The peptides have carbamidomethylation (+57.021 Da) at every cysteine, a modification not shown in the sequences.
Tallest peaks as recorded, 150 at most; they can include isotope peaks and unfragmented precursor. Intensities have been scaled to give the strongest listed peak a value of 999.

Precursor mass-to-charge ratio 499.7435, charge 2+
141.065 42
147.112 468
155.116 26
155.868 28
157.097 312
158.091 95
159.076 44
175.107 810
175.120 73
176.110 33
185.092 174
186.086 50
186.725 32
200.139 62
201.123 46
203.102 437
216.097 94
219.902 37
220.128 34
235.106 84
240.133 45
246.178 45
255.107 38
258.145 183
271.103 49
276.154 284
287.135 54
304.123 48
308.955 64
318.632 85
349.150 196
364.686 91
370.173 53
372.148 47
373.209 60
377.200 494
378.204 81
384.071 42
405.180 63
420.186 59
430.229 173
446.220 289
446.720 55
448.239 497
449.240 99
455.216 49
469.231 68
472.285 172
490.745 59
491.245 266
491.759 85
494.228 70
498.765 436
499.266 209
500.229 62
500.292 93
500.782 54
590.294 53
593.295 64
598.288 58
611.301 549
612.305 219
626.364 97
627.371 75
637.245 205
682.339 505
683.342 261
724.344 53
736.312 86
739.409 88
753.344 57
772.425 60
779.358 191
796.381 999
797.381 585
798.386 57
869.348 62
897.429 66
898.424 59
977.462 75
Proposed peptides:
- TTNAYATEK (prob. 0.99)
Formula: C42H67N11O17; Calculated monoisotopic mass: 997.4716 Da; Precursor mass error: +0.8 ppm; Matched intensity: 64%; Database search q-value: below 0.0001; Taxon: Bdellovibrio bacteriovorus
Ions assigned: 147.11 -> y1, 158.09 -> int NA-CO, 175.11 -> a2, 176.11 -> a2 isotope, 185.09 -> b2-H2O, 186.09 -> int NA, 203.10 -> b2, 216.10 -> int TN, 235.11 -> int AY, 258.15 -> y2-H2O, 276.15 -> y2, 287.14 -> int TNA, 349.15 -> int NAY, 370.17 -> b4-H2O, 377.20 -> y3, 378.20 -> y3 isotope, 420.19 -> int NAYA, 430.23 -> y4-H2O, 448.24 -> y4, 449.24 -> y4 isotope, 593.30 -> y5-H2O, 611.30 -> y5, 612.31 -> y5 isotope, 682.34 -> y6, 683.34 -> y6 isotope, 779.36 -> y7-NH3, 796.38 -> y7, 797.38 -> y7 isotope, 798.39 -> y7 2nd isotope, 897.43 -> y8

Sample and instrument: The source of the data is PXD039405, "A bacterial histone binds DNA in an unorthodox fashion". Experimental condition: organism: Bdellovibrio bacteriovorus; material: cells; extract: whole cell extract; method: Q Exactive, HCD, 120 min gradient. The digest was prepared with trypsin. MS2 fragmentation method: HCD.